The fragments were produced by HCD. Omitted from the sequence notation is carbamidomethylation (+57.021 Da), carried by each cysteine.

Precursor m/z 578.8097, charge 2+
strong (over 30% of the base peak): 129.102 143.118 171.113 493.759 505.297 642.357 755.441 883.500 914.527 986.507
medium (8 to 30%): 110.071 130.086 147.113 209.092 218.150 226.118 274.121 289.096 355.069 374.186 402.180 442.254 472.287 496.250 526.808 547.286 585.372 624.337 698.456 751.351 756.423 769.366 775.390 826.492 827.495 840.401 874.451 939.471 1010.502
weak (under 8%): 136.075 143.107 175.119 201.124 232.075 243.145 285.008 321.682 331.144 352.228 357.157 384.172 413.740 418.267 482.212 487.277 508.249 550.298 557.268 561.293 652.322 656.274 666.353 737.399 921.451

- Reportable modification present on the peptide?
  No, there is none to report.

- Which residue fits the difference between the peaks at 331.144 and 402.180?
  The difference is 71.036, which corresponds to alanine (A), residue mass 71.037.

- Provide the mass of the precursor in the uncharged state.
  With 1.00728 as the proton mass, (m/z − 1.00728) × 2 = 1155.605 Da.

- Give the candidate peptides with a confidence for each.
  LCGAIHSSIAK (high)

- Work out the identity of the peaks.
  * 147.113 = y1+
* 218.150 = y2+
* 418.267 = y4+
* 505.297 = y5+
* 642.357 = y6+
* 321.682 = y6++
* 755.441 = y7+
* 413.740 = y8++
* 883.500 = y9+
* 442.254 = y9++
* 274.121 = b2+
* 331.144 = b3+
* 402.180 = b4+
* 652.322 = b6+
* 939.471 = b9+
* 1010.502 = b10+
* 129.102 = y1-H2O+
* 130.086 = y1-NH3+
* 201.124 = y2-NH3+
* 384.172 = b4-H2O+
* 374.186 = a4+
* 289.096 = CGA internal
* 110.071 = immonium H

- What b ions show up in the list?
  b2, b3, b4, b6, b9 and b10.

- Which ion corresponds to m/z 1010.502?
  The ion b10+ gives the peak at m/z 1010.502; it corresponds to the first 10 residues (LCGAIHSSIA), charge 1+.

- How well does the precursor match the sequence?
  The expected m/z is 578.8108, making the error -1.9 ppm.

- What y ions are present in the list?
  y1, y2, y4, y5, y6, y7, y8 and y9.